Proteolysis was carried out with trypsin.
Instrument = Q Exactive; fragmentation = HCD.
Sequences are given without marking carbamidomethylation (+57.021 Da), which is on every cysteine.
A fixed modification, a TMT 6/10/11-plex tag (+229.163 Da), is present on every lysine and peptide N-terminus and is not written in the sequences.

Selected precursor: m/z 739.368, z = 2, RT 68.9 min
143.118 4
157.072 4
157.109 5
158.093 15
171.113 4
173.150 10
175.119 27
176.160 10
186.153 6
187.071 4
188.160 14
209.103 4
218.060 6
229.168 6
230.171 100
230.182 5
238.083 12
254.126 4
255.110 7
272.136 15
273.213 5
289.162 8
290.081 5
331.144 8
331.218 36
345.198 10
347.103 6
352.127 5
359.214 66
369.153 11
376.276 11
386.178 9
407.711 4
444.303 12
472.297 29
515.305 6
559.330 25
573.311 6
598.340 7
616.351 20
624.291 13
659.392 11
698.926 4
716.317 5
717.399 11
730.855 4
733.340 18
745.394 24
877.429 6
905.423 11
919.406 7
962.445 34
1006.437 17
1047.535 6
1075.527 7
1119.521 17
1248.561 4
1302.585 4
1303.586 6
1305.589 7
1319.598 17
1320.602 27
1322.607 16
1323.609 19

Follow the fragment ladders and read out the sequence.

With m/z 739.368 and charge 2+, the precursor has a neutral mass of 1476.721 Da.

y ladder, starting at 19.018 for water plus a proton, read from the C-terminus:
y1 175.119: +156.101 = R
y2 289.162: +114.043 = N
y 573.311: +284.149 = a gap, perhaps Q + R
y 733.340: +160.029 = C(+57.02)
y 919.406: +186.066 = a gap, perhaps W, or A + D, or E + G
y 1006.437: +87.031 = S
y 1119.521: +113.084 = L/I
What is left from the last y ion to MH+: 358.21 = E with the terminal +229.16

b ladder as read from the N-terminus, with a proton (1.007) as the base:
b1 359.214: +358.207 = E with the terminal +229.16
b2 472.297: +113.083 = L/I
b3 559.330: +87.033 = S
b4 616.351: +57.021 = G
b5 745.394: +129.043 = E
b6 905.423: +160.029 = C(+57.02)
b7 962.445: +57.022 = G
b8 1075.527: +113.082 = L/I
From the end of the b ladder to the whole peptide (MH+, less water): 384.19 = a gap, not read here

From b 1075.527, y 289.162 and the neutral mass: 114.05 = N

Calculated mass 1476.719 Da; matched peptide ELSGECGLNNR. These steps cannot tell L from I.

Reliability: firm
Peaks accounted for:
ion	m/z
int GL-CO	143.12
y1-H2O	157.11
y1-NH3	158.09
int GL	171.11
y1	175.12
int GE	187.07
int CG	218.06
cleaved tag	230.17
y2-NH3	272.14
y2	289.16
int EC	290.08
int CGL	331.14
a1	331.22
int GEC	347.10
b1	359.21
y3-NH3	386.18
a2	444.30
b2	472.30
b3	559.33
y5	573.31
b4-H2O	598.34
b4	616.35
y6-NH3	716.32
a5	717.40
precursor-NH3++	730.86
y6	733.34
b5	745.39
a6	877.43
b6	905.42
y8	919.41
b7	962.45
y9	1006.44
a8	1047.54
b8	1075.53
y10	1119.52